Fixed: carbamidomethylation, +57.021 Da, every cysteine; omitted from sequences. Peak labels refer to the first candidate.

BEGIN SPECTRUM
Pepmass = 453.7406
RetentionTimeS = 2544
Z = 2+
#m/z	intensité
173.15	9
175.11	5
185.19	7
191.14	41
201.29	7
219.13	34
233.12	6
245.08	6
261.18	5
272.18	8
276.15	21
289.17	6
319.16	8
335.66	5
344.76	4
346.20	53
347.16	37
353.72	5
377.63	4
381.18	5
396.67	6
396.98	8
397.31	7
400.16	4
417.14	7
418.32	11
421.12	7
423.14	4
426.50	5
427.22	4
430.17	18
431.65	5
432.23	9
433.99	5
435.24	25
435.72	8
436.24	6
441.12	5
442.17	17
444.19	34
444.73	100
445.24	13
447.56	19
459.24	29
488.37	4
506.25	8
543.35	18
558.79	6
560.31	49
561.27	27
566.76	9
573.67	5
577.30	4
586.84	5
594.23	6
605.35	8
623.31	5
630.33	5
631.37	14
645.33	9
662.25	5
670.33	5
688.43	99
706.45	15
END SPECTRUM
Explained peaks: y1 (175.11) | y2 (289.17) | y3 (346.20) | y4 (459.24) | y5 (560.31) | y6 (631.37) | y7 (688.43) | y8^2 (418.32) | b2 (219.13) | b3 (276.15) | y7-H2O (670.33) | b5-H2O (430.17) | a2 (191.14) | a4 (319.16) | b6-H2O or y5-NH3 (543.35) | parent-H2O^2 (444.73)
Match: AFGATLGNR
Posterior probability: 0.99
Modifications: none
Chemical formula: C39H63N13O12
Share of listed intensity explained: 54%
Bonds covered: 8 of 8
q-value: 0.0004
Taxon: Prymnesium parvum
Order not fixed by the main ion series: none

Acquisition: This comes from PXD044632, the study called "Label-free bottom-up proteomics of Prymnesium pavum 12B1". The sample comes from Prymnesium parvum. Recorded for this sample: strain: 12B1; material: lyophilized cell pellet; extract: tryptic peptides (urea/SDS lysate). The protease here was trypsin. The fragmentation method was CID, and the measurements were made on Orbitrap Fusion. Fragment m/z values are accurate only to about 0.5.